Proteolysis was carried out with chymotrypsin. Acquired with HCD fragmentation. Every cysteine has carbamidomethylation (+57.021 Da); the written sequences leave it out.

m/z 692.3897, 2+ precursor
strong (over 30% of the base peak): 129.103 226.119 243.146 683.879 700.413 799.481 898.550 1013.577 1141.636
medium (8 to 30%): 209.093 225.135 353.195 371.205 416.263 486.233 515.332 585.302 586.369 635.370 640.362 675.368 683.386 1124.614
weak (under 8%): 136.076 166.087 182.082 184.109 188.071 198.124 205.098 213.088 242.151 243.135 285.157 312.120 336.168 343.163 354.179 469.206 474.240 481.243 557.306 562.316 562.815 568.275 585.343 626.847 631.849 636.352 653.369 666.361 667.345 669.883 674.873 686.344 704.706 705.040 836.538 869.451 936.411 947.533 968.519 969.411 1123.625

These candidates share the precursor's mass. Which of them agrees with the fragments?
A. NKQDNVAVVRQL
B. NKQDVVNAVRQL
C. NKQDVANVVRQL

B, which is NKQDVVNAVRQL. In terms of matched b and y ions, the counts are 14 for A, 18 for B and 16 for C.

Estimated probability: 99%
Assigned peaks: {"225.135": "b2-H2O", "226.119": "b2-NH3", "242.151": "y2-H2O", "243.135": "y2-NH3", "243.146": "b2", "285.157": "VNA internal", "343.163": "QDV internal", "353.195": "b3-H2O", "354.179": "b3-NH3", "371.205": "b3", "416.263": "y3", "469.206": "b4-NH3", "486.233": "b4", "515.332": "y4", "557.306": "a5", "562.316": "y10-H2O++", "562.815": "b10++", "568.275": "b5-NH3", "585.302": "b5", "586.369": "y5", "626.847": "b11++", "635.370": "y11++", "666.361": "b6-H2O", "667.345": "b6-NH3", "683.386": "precursor-H2O++", "683.879": "precursor-NH3++", "700.413": "y6", "799.481": "y7", "869.451": "b8", "898.550": "y8", "968.519": "b9", "1013.577": "y9", "1123.625": "y10-H2O", "1124.614": "b10", "1141.636": "y10"}